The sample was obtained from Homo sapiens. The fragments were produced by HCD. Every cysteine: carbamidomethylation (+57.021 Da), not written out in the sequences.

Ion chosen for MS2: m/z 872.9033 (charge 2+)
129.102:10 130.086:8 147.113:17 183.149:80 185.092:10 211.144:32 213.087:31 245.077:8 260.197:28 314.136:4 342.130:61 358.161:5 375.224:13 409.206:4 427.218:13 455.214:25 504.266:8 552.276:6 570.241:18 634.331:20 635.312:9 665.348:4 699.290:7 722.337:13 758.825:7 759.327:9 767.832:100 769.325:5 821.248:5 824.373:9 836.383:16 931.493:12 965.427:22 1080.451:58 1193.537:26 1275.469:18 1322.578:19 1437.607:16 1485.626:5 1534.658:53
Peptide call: PLPDEIDENSMEDIK 99%
PTMs: none
Molecular formula: C73H117N17O30S
Share of listed intensity explained: 88%
Cleavages seen: 14 of 14
Organism: Homo sapiens
Measured neutral mass: 1743.792 Da
Residues whose order the peaks leave open: none
What each peak is:
129.102 10 y_1-H2O
130.086 8 y_1-NH3
147.113 17 y_1
183.149 80 a_2
185.092 10 internal PD-CO
211.144 32 b_2
213.087 31 internal PD
245.077 8 internal DE
260.197 28 y_2
314.136 4 n/a
342.130 61 internal PDE
358.161 5 internal DEI
375.224 13 y_3
409.206 4 n/a
427.218 13 n/a
455.214 25 internal LPDE
504.266 8 y_4
552.276 6 n/a
570.241 18 internal PDEID
634.331 20 n/a
635.312 9 y_5
665.348 4 b_6
699.290 7 n/a
722.337 13 y_6
758.825 7 y_13-H2O^2
759.327 9 y_13-H2O^2 iso1
767.832 100 y_13^2
769.325 5 n/a
821.248 5 n/a
824.373 9 y_14^2
836.383 16 y_7
931.493 12 n/a
965.427 22 y_8
1080.451 58 y_9
1193.537 26 y_10
1275.469 18 n/a
1322.578 19 y_11
1437.607 16 y_12
1485.626 5 n/a
1534.658 53 y_13